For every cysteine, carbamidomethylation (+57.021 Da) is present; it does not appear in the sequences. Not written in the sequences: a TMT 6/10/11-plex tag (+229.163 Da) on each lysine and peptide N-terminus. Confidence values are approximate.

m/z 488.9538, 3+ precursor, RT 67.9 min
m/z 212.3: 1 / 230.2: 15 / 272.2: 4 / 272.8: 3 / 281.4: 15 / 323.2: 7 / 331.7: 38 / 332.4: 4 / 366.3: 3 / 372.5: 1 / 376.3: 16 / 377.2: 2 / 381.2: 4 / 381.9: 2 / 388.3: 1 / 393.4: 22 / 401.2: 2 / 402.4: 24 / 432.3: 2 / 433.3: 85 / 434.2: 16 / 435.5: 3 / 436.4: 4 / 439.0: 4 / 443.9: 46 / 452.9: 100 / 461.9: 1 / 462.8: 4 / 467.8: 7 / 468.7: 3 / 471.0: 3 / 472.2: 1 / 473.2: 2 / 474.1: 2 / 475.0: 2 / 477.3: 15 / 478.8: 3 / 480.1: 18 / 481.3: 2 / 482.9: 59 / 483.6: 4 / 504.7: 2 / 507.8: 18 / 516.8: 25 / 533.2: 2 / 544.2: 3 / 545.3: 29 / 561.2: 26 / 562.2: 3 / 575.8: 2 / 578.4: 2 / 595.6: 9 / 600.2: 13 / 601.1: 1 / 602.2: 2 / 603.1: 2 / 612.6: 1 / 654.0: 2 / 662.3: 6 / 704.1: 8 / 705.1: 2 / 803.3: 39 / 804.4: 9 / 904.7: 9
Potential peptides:
  EPFTVTQGK [99%]
Modified residues: only the fixed ones
Chemical formula: C61[13C]8H111N13[15N]2O19
Calculated monoisotopic mass: 1463.8390 Da
Precursor mass error: +0.4 ppm
Matched intensity: 75%
Backbone bonds with an ion: 6 of 8
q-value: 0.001
Protein: Protein DEK (Dek, Q7TNV0)
Protein positions: 80-88
Taxon: Mus musculus
Observed mass: 1463.840 Da
Order not shown by the fragments: E1-F3
Interpreted peaks: 281.4 [y3 2+] | 331.7 [y4 2+] | 376.3 [y1] | 377.2 [y1 iso1] | 381.2 [y5 2+] | 393.4 [b5-H2O 2+] | 402.4 [b5 2+] | 433.3 [y2] | 434.2 [y2 iso1] | 443.9 [b6-H2O 2+] | 452.9 [b6 2+] | 482.9 [precursor-H2O 3+] | 507.8 [b7-H2O 2+] | 516.8 [b7 2+] | 561.2 [y3] | 562.2 [y3 iso1] | 603.1 [b3] | 662.3 [y4] | 704.1 [b4] | 705.1 [b4 iso1] | 803.3 [b5] | 804.4 [b5 iso1] | 904.7 [b6]

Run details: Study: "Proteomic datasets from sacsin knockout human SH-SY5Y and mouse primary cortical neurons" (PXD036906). The biological material was derived from Mus musculus. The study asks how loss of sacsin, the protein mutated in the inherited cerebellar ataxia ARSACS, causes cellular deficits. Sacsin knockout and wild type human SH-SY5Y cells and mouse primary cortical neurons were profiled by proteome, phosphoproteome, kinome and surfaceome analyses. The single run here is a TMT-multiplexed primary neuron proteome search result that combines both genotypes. Peptides were produced with trypsin as the protease. Fragmented using CID. Fragment masses are of low resolution, good to about 0.5 m/z.